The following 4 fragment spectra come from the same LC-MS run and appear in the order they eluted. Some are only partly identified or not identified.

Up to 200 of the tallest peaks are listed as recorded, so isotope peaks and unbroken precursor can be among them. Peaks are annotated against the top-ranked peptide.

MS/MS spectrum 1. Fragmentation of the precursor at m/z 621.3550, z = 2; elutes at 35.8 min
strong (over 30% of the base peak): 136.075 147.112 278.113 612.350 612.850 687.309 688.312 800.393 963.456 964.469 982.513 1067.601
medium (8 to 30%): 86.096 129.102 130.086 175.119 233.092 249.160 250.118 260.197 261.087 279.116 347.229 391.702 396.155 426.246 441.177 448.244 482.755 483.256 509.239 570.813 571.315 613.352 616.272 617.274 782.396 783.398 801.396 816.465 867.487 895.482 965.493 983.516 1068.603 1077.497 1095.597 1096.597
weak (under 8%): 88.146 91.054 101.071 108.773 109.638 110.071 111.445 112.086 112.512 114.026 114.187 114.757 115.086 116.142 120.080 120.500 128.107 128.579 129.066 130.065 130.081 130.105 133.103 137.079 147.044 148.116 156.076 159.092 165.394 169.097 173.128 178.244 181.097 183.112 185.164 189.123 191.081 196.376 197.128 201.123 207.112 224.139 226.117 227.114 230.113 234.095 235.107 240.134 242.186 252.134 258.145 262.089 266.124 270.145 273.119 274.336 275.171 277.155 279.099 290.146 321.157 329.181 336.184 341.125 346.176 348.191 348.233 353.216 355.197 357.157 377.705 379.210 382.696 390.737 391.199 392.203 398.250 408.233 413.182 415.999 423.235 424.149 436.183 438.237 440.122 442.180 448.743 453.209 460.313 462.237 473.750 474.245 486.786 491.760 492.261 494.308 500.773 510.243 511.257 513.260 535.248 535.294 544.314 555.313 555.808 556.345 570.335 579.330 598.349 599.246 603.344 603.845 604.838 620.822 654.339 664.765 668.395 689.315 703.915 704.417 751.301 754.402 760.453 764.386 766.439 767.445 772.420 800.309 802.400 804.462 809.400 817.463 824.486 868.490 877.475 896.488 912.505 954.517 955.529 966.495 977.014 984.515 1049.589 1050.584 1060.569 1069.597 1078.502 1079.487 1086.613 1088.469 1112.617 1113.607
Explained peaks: [(86.096, "immonium L/I"), (101.071, "immonium Q"), (112.086, "immonium R-NH3"), (128.107, "a1"), (129.102, "y1-H2O"), (130.086, "y1-NH3"), (147.112, "y1"), (148.116, "y1 isotope"), (242.186, "y2-H2O"), (252.134, "b2-H2O"), (260.197, "y2"), (270.145, "b2"), (329.181, "internal QLS"), (347.229, "y3"), (348.233, "y3 isotope"), (357.157, "internal PMQ"), (382.696, "b6-H2O++"), (391.702, "b6++"), (392.203, "b6++ isotope"), (398.250, "a3"), (408.233, "b3-H2O"), (426.246, "b3"), (448.244, "b7++"), (448.743, "b7++ isotope"), (460.313, "y4"), (482.755, "b8-H2O++"), (483.256, "b8-H2O++ isotope"), (486.786, "y8++"), (491.760, "b8++"), (492.261, "b8++ isotope"), (513.260, "internal RPMQ"), (535.294, "y9-NH3++"), (612.350, "parent-H2O++"), (612.850, "parent-H2O++ isotope"), (613.352, "parent-H2O++ 2nd isotope"), (654.339, "b5"), (754.402, "a6"), (764.386, "b6-H2O"), (782.396, "b6"), (783.398, "b6 isotope"), (816.465, "y7"), (817.463, "y7 isotope"), (867.487, "a7"), (868.490, "a7 isotope"), (877.475, "b7-H2O"), (895.482, "b7"), (896.488, "b7 isotope"), (954.517, "a8"), (955.529, "a8 isotope"), (965.493, "b8-NH3"), (966.495, "b8-NH3 isotope"), (982.513, "b8"), (983.516, "b8 isotope"), (984.515, "b8 2nd isotope"), (1067.601, "a9"), (1068.603, "a9 isotope"), (1069.597, "a9 2nd isotope"), (1086.613, "y9"), (1095.597, "b9"), (1096.597, "b9 isotope")]
Top hit: [+42.0106]-LNRPMQLSIK, probability 0.80 / anything else, probability 0.20

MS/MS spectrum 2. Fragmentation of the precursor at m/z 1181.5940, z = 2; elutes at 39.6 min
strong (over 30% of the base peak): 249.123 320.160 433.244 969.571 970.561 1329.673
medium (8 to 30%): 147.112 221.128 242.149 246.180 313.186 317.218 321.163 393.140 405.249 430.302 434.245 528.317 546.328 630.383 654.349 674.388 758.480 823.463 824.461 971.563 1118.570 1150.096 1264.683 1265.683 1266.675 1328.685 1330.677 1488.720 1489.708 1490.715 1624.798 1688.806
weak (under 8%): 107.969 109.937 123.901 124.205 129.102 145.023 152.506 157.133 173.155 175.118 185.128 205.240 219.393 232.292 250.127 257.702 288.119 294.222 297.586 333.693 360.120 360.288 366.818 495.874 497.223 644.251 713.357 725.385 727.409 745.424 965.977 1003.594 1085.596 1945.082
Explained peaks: [(129.102, "y1-H2O"), (147.112, "y1"), (157.133, "internal AI-CO"), (185.128, "internal AI"), (221.128, "a2"), (242.149, "internal IQ"), (246.180, "y2"), (249.123, "b2"), (250.127, "b2 isotope"), (313.186, "internal IQA"), (317.218, "y3"), (320.160, "b3"), (321.163, "b3 isotope"), (360.120, "internal PM[+15.9949]D"), (405.249, "a4"), (430.302, "y4"), (433.244, "b4"), (434.245, "b4 isotope"), (528.317, "b5-H2O"), (546.328, "b5"), (630.383, "y6"), (674.388, "b6"), (727.409, "b7-H2O"), (745.424, "b7"), (758.480, "y7"), (969.571, "y9"), (1264.683, "y12-CH4SO"), (1265.683, "y12-CH4SO isotope"), (1328.685, "y12"), (1488.720, "y13"), (1624.798, "y15-CH4SO"), (1688.806, "y15")]
Top hit: TFAIIQAQ[+0.9840]C[+57.0215]PM[+15.9949]DPNKAEIAVK, probability 0.65 / TFAIIQAQC[+57.0215]PM[+15.9949]DPN[+0.9840]KAEIAVK, probability 0.30

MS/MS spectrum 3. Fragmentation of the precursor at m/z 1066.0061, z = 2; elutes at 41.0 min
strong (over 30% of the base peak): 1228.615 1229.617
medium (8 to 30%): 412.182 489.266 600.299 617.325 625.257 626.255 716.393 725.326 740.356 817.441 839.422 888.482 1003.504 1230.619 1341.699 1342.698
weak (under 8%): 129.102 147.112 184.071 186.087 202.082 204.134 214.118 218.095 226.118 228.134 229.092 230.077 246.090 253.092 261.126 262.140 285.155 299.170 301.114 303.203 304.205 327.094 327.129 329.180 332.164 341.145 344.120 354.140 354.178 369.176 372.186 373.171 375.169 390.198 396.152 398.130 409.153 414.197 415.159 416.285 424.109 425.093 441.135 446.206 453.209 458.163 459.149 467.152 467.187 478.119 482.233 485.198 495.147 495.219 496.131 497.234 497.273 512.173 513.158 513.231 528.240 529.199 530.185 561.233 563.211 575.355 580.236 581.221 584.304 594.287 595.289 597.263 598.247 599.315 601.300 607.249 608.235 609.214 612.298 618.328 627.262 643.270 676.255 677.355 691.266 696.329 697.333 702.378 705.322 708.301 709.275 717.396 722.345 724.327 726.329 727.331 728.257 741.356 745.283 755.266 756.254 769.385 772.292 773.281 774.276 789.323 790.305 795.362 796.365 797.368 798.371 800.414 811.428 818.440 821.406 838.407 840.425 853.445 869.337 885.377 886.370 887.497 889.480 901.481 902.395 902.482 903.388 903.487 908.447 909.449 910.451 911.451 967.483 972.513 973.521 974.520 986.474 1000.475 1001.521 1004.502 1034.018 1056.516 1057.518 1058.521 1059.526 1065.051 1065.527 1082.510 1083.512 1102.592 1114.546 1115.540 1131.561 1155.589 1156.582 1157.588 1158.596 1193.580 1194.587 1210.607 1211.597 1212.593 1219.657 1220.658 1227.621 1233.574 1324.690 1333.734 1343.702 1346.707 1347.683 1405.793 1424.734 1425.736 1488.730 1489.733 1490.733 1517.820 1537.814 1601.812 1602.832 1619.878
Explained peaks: [(129.102, "y1-H2O"), (147.112, "y1"), (186.087, "internal NA"), (202.082, "a2"), (226.118, "internal PQ"), (228.134, "internal VQ"), (230.077, "b2"), (261.126, "internal LM[+15.9949]"), (262.140, "y2"), (299.170, "internal NAL"), (301.114, "internal N[+0.9840]NA"), (327.094, "b3-H2O"), (329.180, "internal TVQ"), (332.164, "internal ALM[+15.9949]"), (341.145, "internal PQD"), (372.186, "y3-H2O"), (373.171, "y3-NH3"), (390.198, "y3"), (412.182, "internal PQDA"), (414.197, "internal N[+0.9840]NAL"), (441.135, "b4-H2O"), (446.206, "internal NALM[+15.9949]"), (459.149, "b4"), (489.266, "y4"), (512.173, "b5-H2O"), (513.158, "b5-NH3"), (513.231, "internal PQDAT"), (530.185, "b5"), (599.315, "y5-H2O"), (600.299, "y5-NH3"), (601.300, "y5-NH3 isotope"), (612.298, "internal PQDATV"), (617.325, "y5"), (618.328, "y5 isotope"), (625.257, "b6-H2O"), (643.270, "b6"), (716.393, "y6"), (717.396, "y6 isotope"), (772.292, "b7-H2O"), (773.281, "b7-NH3"), (790.305, "b7"), (800.414, "y7-NH3"), (817.441, "y7"), (818.440, "y7 isotope"), (885.377, "b8-H2O"), (888.482, "y8"), (889.480, "y8 isotope"), (903.388, "b8"), (986.474, "y9-NH3"), (1000.475, "y18-NH3++"), (1003.504, "y9"), (1004.502, "y9 isotope"), (1114.546, "y10-NH3"), (1115.540, "y10-NH3 isotope"), (1131.561, "y10"), (1210.607, "y11-H2O"), (1211.597, "y11-NH3"), (1212.593, "y11-NH3 isotope"), (1228.615, "y11"), (1229.617, "y11 isotope"), (1230.619, "y11 2nd isotope"), (1341.699, "y12"), (1342.698, "y12 isotope"), (1343.702, "y12 2nd isotope"), (1424.734, "y13-CH4SO"), (1425.736, "y13-CH4SO isotope"), (1488.730, "y13"), (1489.733, "y13 isotope"), (1490.733, "y13 2nd isotope"), (1537.814, "y14-CH4SO"), (1601.812, "y14")]
Top hit: NDN[+0.9840]NALM[+15.9949]IPQDATVQVQDK, probability 0.50 / NDNN[+0.9840]ALM[+15.9949]IPQDATVQVQDK, probability 0.25 / N[+0.9840]DNNALM[+15.9949]IPQDATVQVQDK, probability 0.20

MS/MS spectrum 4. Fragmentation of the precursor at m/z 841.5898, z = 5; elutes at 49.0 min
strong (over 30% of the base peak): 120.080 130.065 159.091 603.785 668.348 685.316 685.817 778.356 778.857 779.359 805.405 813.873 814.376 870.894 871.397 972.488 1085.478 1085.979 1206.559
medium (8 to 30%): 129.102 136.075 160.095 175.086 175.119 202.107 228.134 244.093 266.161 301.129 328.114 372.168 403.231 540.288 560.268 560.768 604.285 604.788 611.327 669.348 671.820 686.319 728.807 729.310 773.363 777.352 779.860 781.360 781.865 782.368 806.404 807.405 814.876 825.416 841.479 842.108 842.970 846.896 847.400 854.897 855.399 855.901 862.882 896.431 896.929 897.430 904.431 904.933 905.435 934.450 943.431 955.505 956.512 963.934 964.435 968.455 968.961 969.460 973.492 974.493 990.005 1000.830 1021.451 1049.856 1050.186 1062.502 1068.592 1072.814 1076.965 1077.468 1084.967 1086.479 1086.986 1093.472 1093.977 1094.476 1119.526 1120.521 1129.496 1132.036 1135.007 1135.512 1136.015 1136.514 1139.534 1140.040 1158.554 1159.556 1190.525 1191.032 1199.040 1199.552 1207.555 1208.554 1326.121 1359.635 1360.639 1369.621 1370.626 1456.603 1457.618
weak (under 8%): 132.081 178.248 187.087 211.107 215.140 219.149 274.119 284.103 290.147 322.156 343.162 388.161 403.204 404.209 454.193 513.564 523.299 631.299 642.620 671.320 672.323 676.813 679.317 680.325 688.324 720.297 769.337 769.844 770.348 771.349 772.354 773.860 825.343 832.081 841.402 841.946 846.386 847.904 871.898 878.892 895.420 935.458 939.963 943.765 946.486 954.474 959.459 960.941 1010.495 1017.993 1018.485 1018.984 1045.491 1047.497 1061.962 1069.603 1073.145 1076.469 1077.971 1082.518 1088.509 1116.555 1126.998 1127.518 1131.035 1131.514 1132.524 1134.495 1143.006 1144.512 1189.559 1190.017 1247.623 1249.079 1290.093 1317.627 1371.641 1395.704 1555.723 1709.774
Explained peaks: [(120.080, "immonium F"), (136.075, "immonium Y"), (159.091, "immonium W"), (160.095, "immonium W isotope"), (175.119, "y1"), (228.134, "internal VQ"), (244.093, "internal GAD"), (266.161, "b2"), (274.119, "internal WS"), (290.147, "y2"), (301.129, "internal WN"), (343.162, "internal VGAD"), (372.168, "internal WNA"), (388.161, "internal WSN"), (403.204, "y7++"), (403.231, "y3"), (523.299, "b5"), (540.288, "y4"), (560.268, "y10++"), (560.768, "y10++ isotope"), (603.785, "y11++"), (604.285, "y11++ isotope"), (604.788, "y11++ 2nd isotope"), (611.327, "y5"), (668.348, "y6"), (669.348, "y6 isotope"), (671.320, "b12-H2O++"), (671.820, "b12-H2O++ isotope"), (672.323, "b12-H2O++ 2nd isotope"), (685.316, "y12++"), (685.817, "y12++ isotope"), (686.319, "y12++ 2nd isotope"), (769.844, "y13-NH3++"), (770.348, "y13-NH3++ isotope"), (778.356, "y13++"), (778.857, "y13++ isotope"), (779.359, "y13++ 2nd isotope"), (779.860, "y13++ 3rd isotope"), (781.360, "b13++"), (781.865, "b13++ isotope"), (782.368, "b13++ 2nd isotope"), (805.405, "y7"), (806.404, "y7 isotope"), (807.405, "y7 2nd isotope"), (813.873, "y14++"), (814.376, "y14++ isotope"), (814.876, "y14++ 2nd isotope"), (825.416, "b8"), (846.386, "b14-NH3++"), (854.897, "b14++"), (855.399, "b14++ isotope"), (855.901, "b14++ 2nd isotope"), (870.894, "y15++"), (871.397, "y15++ isotope"), (871.898, "y15++ 2nd isotope"), (895.420, "b15-H2O++"), (904.431, "b15++"), (904.933, "b15++ isotope"), (905.435, "b15++ 2nd isotope"), (934.450, "y8"), (935.458, "y8 isotope"), (954.474, "b9-H2O"), (959.459, "b16-H2O++"), (963.934, "y16++"), (964.435, "y16++ isotope"), (968.455, "b16++"), (968.961, "b16++ isotope"), (969.460, "b16++ 2nd isotope"), (972.488, "b9"), (973.492, "b9 isotope"), (974.493, "b9 2nd isotope"), (1017.993, "b17++"), (1018.485, "b17++ isotope"), (1018.984, "b17++ 2nd isotope"), (1021.451, "y17++"), (1045.491, "y9-NH3"), (1062.502, "y9"), (1076.469, "y19-H2O++"), (1076.965, "y19-NH3++"), (1077.468, "y19-NH3++ isotope"), (1077.971, "y19-NH3++ 2nd isotope"), (1085.478, "y19++"), (1085.979, "y19++ isotope"), (1086.479, "y19++ 2nd isotope"), (1086.986, "y19++ 3rd isotope"), (1119.526, "y10"), (1120.521, "y10 isotope"), (1131.035, "b20-NH3++"), (1135.007, "y20++"), (1135.512, "y20++ isotope"), (1136.015, "y20++ 2nd isotope"), (1136.514, "y20++ 3rd isotope"), (1139.534, "b20++"), (1140.040, "b20++ isotope"), (1190.525, "y21-NH3++"), (1191.032, "y21-NH3++ isotope"), (1199.040, "y21++"), (1199.552, "y21++ isotope"), (1206.559, "y11"), (1207.555, "y11 isotope"), (1208.554, "y11 2nd isotope"), (1359.635, "b12"), (1360.639, "b12 isotope"), (1369.621, "y12"), (1370.626, "y12 isotope"), (1371.641, "y12 2nd isotope")]
Top hit: KHSVATNSFWSNW[+15.9949]FVQVGADWNAWYSGQEHGAHLDR, probability 0.65 / KHSVATNSFW[+15.9949]SNWFVQVGADWNAWYSGQEHGAHLDR, probability 0.05 / anything else, probability 0.30

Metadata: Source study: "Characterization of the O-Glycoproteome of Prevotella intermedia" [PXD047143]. The specimen is from Prevotella intermedia ATCC 25611 = DSM 20706. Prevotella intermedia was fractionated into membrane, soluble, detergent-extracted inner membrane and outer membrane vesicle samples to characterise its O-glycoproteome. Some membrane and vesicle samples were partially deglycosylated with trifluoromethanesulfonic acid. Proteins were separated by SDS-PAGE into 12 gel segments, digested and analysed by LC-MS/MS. Conditions of this sample: strain: ATCC 25611. Enzyme: trypsin. The instrument was Orbitrap Fusion Lumos.